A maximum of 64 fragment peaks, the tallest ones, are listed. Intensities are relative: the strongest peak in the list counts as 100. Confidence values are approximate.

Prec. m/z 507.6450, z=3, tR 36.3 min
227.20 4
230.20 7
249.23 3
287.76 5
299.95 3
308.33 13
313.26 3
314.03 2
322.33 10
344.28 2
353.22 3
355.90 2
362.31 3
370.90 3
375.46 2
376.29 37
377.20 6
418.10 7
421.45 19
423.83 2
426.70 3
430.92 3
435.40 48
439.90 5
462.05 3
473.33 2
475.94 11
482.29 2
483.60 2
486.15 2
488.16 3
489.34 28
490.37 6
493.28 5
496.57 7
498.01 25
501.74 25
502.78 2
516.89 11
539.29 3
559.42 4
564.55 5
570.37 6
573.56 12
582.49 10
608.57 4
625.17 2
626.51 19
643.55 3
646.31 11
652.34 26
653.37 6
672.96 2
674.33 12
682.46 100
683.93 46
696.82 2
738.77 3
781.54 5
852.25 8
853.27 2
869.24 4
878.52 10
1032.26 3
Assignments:
- 376.29: y1 +K(+229.16)
- 489.34: y2 +I
- 652.34: y3 +Y
- 781.54: y4 +E
- 878.52: y5 +P
- 439.90: y5^2+
- 643.55: b4
- 322.33: b4^2+
- 370.90: b5^2+ +P
- 435.40: b6^2+ +E
- 516.89: b7^2+ +Y
- 573.56: b8^2+ +I
- 501.74: precursor-18^3+
- 377.20: y1 isotope
- 490.37: y2 isotope
- 653.37: y3 isotope
Candidate sequences:
1. (+229.16)-RIGSPEYIK(+229.16) (99%)
PTMs: a TMT 6/10/11-plex tag on the N-terminus and a TMT 6/10/11-plex tag on K9; Molecular formula: C64[13C]8H119N15[15N]2O18; Monoisotopic mass: 1519.9128 Da; Error: +0.2 ppm; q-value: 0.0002; Protein: EGF-like repeat and discoidin I-like domain-containing protein 3 (EDIL3, O43854); Position in protein: 236-244; Organism: Homo sapiens; Precursor neutral mass: 1519.913 Da; Stretches of unproven order: R1-S4

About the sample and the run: In terms of species, the sample is from Homo sapiens. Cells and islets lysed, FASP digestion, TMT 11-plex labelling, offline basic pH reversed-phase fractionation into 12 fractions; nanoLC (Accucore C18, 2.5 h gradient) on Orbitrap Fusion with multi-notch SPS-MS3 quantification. Recorded for this sample: run type: fraction series; material: hiPSC-derived pancreatic endocrine cells and adult pancreatic islets (mixed in TMT pool); extract: basic pH reversed-phase peptide fraction. Proteins were cut into peptides with trypsin. Tandem mass spectra were obtained on Orbitrap Fusion by means of CID fragmentation. MS2 resolution: low (0.5 m/z tolerance).